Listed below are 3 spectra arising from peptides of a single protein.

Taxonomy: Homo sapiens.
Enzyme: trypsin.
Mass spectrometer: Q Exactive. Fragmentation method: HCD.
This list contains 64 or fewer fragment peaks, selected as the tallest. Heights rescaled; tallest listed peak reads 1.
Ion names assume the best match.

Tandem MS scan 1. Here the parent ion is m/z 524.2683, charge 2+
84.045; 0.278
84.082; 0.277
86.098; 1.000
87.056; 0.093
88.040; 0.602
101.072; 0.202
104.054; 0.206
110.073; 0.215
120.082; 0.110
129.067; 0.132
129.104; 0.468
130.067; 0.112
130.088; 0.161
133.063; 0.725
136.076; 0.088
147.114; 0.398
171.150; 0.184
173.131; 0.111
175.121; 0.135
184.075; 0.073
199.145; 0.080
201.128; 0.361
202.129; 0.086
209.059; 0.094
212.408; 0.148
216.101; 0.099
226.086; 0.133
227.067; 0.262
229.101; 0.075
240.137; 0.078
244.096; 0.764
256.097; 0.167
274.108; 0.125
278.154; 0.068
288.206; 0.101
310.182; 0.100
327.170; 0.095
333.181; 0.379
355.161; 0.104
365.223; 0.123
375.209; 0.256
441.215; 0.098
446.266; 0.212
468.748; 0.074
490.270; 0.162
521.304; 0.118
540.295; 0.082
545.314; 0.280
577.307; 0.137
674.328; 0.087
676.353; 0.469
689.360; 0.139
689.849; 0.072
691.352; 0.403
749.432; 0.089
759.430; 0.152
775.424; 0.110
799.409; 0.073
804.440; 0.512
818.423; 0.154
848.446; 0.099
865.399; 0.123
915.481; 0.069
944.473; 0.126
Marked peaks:
147.11	y1+ +K
333.18	y3+ +GE
446.27	y4+ +L
577.31	y5+ +M
691.35	y6+ +N
804.44	y7+ +L
244.10	b2+ +DQ
129.10	y1-H2O+
130.09	y1-NH3+
674.33	y6-NH3+
226.09	b2-H2O+
227.07	b2-NH3+
88.04	a1+
216.10	a2+
84.05	E-H2O immonium
84.08	K-NH3 immonium
86.10	L/I immonium
87.06	N immonium
101.07	Q immonium
104.05	M immonium
Hits:
* DQLNMLGEK (near certain)

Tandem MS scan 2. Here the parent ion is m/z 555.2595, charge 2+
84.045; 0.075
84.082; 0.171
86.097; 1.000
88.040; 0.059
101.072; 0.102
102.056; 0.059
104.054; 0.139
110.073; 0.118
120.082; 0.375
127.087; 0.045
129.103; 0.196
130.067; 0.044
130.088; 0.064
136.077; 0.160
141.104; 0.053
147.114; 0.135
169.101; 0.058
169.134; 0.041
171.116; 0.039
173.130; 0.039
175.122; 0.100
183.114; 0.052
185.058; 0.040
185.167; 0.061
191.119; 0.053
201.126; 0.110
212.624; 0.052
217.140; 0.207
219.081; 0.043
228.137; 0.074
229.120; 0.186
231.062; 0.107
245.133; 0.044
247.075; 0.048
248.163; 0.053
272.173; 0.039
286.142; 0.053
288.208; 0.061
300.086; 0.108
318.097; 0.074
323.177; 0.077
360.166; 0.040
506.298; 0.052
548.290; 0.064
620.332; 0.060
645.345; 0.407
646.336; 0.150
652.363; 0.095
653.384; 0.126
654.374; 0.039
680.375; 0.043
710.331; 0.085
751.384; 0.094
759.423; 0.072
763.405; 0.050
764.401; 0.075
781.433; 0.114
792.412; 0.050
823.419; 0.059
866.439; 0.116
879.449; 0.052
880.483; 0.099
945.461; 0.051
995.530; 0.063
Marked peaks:
175.12	y1+ +R
288.21	y2+ +I
548.29	y4+ +ME
645.35	y5+ +P
323.18	y5++
792.41	y6+ +F
879.45	y7+ +S
231.06	b2+ +DD
318.10	b3+ +S
300.09	b3-H2O+
88.04	a1+
245.13	int(FP)
84.05	E-H2O immonium
86.10	L/I immonium
102.06	E immonium
104.05	M immonium
120.08	F immonium
Hits:
* DDSFPMEIR (near certain)

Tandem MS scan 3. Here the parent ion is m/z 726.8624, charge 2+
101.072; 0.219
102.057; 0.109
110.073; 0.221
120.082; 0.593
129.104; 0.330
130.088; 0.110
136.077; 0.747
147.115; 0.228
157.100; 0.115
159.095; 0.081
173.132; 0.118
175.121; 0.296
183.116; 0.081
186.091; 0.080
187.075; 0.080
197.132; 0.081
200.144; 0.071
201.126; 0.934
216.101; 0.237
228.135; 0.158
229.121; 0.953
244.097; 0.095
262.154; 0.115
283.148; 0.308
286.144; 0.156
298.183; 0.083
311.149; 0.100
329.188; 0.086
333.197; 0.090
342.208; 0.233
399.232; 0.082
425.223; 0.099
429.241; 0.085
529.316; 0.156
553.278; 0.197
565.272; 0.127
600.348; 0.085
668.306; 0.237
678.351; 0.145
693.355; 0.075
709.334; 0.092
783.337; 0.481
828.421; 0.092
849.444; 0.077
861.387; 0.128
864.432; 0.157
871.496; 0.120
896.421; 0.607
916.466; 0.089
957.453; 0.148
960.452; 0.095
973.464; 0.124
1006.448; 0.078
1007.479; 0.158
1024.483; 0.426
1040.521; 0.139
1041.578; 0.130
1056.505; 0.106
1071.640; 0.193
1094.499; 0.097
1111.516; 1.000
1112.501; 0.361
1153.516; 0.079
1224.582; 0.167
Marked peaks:
175.12	y1+ +R
262.15	y2+ +S
425.22	y3+ +Y
553.28	y4+ +Q
668.31	y5+ +D
783.34	y6+ +D
896.42	y7+ +L
1024.48	y8+ +Q
1111.52	y9+ +S
229.12	b2+ +DL
342.21	b3+ +L
429.24	b4+ +S
1094.50	y9-NH3+
201.13	a2+
216.10	int(SQ)
244.10	int(DQ)
329.19	int(LSQ)
101.07	Q immonium
136.08	Y immonium
Hits:
* DLLSQLDDQYSR (near certain)

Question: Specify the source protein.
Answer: Signal transducer and activator of transcription 1-alpha/beta (STAT1, P42224).

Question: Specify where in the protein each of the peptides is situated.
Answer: DDSFPMEIR (23-31), DLLSQLDDQYSR (59-70), DQLNMLGEK (517-525).

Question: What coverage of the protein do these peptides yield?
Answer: 30 of its 750 residues (4%).